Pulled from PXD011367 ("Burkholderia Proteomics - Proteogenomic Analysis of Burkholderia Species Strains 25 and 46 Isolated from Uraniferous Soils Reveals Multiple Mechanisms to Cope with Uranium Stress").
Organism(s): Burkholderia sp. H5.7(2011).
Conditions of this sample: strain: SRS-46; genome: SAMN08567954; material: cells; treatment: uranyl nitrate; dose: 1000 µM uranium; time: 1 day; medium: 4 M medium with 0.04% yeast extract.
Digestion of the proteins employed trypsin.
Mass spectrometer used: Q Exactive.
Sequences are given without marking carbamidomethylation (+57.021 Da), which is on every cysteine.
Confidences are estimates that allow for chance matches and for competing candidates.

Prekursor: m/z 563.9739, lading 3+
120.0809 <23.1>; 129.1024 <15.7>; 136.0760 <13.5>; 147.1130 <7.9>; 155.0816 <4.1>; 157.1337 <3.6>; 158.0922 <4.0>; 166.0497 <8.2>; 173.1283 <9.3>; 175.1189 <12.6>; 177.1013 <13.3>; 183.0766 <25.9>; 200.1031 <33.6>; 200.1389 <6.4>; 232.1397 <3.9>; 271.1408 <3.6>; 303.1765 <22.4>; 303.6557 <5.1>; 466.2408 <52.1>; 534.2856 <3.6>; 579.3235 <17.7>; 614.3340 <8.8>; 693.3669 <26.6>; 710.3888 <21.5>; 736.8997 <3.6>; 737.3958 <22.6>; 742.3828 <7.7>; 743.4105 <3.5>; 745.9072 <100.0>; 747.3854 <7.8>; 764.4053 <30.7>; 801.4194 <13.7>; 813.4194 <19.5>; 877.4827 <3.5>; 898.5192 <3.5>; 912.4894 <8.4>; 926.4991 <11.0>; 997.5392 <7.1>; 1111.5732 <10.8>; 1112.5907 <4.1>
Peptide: AQASLRDAIANLYAGR, near certain, 99%
Modified residues: none | Formula: C72H120N24O23 | Mass error: +2.4 ppm | Cleavages seen: 11 of 15 | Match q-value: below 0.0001 | Observed mass: 1688.900 Da | Order taken from the database: A1-Q2, S4-D7
Annotated peaks: 136.0760 [immonium Y], 158.0922 [y_1-NH3], 175.1189 [y_1], 183.0766 [b_2-NH3], 200.1031 [b_2], 232.1397 [y_2], 271.1408 [b_3], 303.1765 [y_3], 466.2408 [y_4], 579.3235 [y_5], 693.3669 [y_6], 710.3888 [y_13^2+], 736.8997 [y_14-H2O^2+], 737.3958 [y_14-NH3^2+], 742.3828 [b_7], 745.9072 [y_14^2+], 747.3854 [y_7-NH3], 764.4053 [y_7], 801.4194 [y_15-NH3^2+], 813.4194 [b_8], 877.4827 [y_8], 926.4991 [b_9], 997.5392 [b_10], 1111.5732 [b_11]